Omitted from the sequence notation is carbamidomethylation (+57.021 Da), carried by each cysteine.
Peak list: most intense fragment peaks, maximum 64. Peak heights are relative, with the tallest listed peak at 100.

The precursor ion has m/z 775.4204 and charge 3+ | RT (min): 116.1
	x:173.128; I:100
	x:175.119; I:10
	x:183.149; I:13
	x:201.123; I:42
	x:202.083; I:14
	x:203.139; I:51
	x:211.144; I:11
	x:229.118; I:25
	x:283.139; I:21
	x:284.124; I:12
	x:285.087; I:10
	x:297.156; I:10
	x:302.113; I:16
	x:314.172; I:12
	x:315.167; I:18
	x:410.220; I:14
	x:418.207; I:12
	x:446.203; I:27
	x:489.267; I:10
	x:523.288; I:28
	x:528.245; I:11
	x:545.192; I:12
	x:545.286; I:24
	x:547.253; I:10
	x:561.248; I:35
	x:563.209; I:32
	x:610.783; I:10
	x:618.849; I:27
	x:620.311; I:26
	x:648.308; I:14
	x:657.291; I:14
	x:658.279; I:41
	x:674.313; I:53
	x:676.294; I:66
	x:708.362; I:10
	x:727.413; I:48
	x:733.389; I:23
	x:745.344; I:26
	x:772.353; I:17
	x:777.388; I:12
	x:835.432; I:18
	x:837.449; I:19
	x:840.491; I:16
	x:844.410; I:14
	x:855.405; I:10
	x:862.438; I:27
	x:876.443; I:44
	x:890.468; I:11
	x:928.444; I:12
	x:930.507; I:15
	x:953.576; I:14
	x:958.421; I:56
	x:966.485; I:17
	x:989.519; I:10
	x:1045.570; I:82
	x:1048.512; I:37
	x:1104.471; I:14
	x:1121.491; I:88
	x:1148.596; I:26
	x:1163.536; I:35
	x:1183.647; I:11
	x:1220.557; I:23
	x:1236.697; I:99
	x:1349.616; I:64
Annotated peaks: 835.432 (y8), 1045.570 (y10), 523.288 (y10 2+), 211.144 (b2), 837.449 (b8), 966.485 (b9), 930.507 (y9-H2O), 620.311 (b6-NH3), 1148.596 (b11-H2O), 183.149 (a2)
Suggested sequence: PLSPNQTVELSLPLNTVGSVMK
Est. probability: 60%
Close rivals: another sequence or form (40%)

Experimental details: The sample derives from Cricetulus griseus. Conditions of this sample: strain: CHO-K1 (monoclonal antibody producing); material: cells; medium: SFM-II; treatment: temperature shift to 31 °C. Proteins were digested with trypsin. Note that the data were acquired on Orbitrap Eclipse with HCD fragmentation.